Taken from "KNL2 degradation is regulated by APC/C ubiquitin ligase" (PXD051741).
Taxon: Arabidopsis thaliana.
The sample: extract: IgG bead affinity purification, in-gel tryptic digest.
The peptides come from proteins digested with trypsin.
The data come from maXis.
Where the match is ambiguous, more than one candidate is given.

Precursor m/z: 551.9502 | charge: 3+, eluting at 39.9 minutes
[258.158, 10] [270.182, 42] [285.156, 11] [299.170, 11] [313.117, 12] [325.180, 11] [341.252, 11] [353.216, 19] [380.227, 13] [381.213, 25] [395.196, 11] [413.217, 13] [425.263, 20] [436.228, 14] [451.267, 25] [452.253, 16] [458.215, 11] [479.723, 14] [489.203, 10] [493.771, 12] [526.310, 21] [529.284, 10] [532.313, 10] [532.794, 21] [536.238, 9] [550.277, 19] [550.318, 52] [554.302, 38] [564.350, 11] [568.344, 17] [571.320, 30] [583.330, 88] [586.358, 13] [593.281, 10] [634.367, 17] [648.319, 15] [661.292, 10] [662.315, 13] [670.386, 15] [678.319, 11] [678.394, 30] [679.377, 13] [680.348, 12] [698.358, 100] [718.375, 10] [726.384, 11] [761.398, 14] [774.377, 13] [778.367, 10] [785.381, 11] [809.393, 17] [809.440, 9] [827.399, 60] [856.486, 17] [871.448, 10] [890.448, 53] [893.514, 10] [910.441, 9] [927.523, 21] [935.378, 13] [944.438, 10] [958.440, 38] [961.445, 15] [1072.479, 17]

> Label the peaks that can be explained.
y3 425.263, y4 526.310, y5 583.330, y6 698.358, y7 827.399, y8 958.440, y8 2+ 479.723, y9 1072.479, y10 2+ 593.281, b3 285.156, y6-H2O 680.348, y7-H2O 809.393, b4-H2O 380.227, b4-NH3 381.213, b5-H2O 451.267, b5-NH3 452.253, b6-H2O 564.350, b7-H2O 678.394, b7-NH3 679.377, b8-H2O 809.440, internal GVI 270.182, internal ALN 299.170

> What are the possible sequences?
QGVIALNMEDGTLHR
Assignment confidence: near certain
Competing matches: none close

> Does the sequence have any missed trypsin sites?
None present.